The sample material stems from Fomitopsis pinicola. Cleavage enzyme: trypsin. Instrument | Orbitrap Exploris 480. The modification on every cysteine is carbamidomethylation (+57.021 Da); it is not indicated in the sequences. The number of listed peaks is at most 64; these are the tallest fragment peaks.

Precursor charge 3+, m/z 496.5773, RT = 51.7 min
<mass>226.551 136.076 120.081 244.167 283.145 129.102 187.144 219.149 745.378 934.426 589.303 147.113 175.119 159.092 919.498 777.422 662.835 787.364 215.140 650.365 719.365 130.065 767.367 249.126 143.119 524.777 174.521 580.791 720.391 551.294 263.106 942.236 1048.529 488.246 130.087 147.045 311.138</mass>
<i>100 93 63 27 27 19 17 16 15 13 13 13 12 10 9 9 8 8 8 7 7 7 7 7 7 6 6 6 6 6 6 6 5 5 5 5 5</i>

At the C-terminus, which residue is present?
That is lysine (K).

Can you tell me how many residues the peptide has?
It has 12 residues.

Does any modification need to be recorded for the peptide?
No, none to report.

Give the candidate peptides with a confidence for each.
YFEESLGRDFPK
P(correct): 99%

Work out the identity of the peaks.
y(1) (147.113) | y(2) (244.167) | y(8) (919.498) | y(9) (1048.529) | y(9)++ (524.777) | y(10)++ (589.303) | y(11)++ (662.835) | b(2) (311.138) | y(1)-H2O (129.102) | y(1)-NH3 (130.087) | y(4)-H2O (488.246) | y(10)-NH3++ (580.791) | a(2) (283.145) | internal DF (263.106) | imm F (120.081) | imm Y (136.076)

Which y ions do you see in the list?
y1, y2, y8, y9, y10 and y11.

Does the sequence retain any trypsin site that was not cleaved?
Yes: after R8 (1 in all).

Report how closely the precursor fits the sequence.
The calculated m/z comes out at 496.5770, for an error of +0.6 ppm.